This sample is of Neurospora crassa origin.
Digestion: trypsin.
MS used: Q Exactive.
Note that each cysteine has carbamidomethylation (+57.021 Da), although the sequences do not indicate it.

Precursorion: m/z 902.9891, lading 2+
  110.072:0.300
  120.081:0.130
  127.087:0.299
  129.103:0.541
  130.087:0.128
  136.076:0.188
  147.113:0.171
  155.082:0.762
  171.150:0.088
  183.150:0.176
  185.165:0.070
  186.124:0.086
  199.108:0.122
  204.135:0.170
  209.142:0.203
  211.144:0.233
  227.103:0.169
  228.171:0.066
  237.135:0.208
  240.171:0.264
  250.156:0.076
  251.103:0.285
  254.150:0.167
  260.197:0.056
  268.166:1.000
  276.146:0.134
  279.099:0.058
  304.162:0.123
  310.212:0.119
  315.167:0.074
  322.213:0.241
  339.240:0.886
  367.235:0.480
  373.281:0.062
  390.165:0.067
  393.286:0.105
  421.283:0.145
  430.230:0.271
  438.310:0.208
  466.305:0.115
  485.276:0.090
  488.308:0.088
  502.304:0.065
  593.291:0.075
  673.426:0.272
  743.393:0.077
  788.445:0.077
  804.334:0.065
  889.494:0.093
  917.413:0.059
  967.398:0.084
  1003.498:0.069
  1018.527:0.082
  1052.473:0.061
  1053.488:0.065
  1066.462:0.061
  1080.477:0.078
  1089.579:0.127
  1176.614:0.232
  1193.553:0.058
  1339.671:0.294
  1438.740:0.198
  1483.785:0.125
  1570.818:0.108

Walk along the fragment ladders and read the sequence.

The precursor has m/z 902.9891 and charge 2+, which gives a neutral mass of 1803.964 Da.

y series | from C-terminus | start H2O + H+ (19.018):
y1 147.113: +128.095 = K
y2 260.197: +113.084 = L/I
y3 373.281: +113.084 = L/I
y4 488.308: +115.027 = D
y6 673.426: +185.118 = a gap, perhaps G + K
y7 788.445: +115.019 = D
y8 889.494: +101.049 = T
y9 1018.527: +129.033 = E
y10 1089.579: +71.052 = A
y11 1176.614: +87.035 = S
y12 1339.671: +163.057 = Y
y13 1438.740: +99.069 = V
From the final y ion to the full peptide (MH+): 366.23 = an unresolved gap

The b-ion series, read from the N-terminus, with a start of 1.007 (one proton):
b2 155.082: +154.075 = a gap, perhaps G + P
b3 268.166: +113.084 = L/I
b4 367.235: +99.069 = V
b5 466.305: +99.070 = V

What the steps support is {154.075}LVVYSAETD{185.118}DLLK; they leave the rest open. L stands for leucine or isoleucine, which have the same mass.

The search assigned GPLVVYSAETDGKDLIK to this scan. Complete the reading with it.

154.075: GP, 154.074 by calculation
185.118: GK, 185.116 by calculation
Whole peptide: calculated 1803.962 Da, measured 1803.964.

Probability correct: 99%
Peak annotations: y1 +K at 147.113, y2 +I at 260.197, y3 +L at 373.281, y4 +D at 488.308, y6 +GK at 673.426, y7 +D at 788.445, y8 +T at 889.494, y9 +E at 1018.527, y10 +A at 1089.579, y11 +S at 1176.614, y12 +Y at 1339.671, y13 +V at 1438.740, b2 +GP at 155.082, b3 +L at 268.166, b4 +V at 367.235, b5 +V at 466.305, y1-H2O at 129.103, y1-NH3 at 130.087, b3-H2O at 250.156, a2 at 127.087, a3 at 240.171, a4 at 339.240, a5 at 438.310, int(PL-CO) at 183.150, int(GK) at 186.124, int(PL) at 211.144, int(YS) at 251.103, int(PLV) at 310.212, Imm-Y at 136.076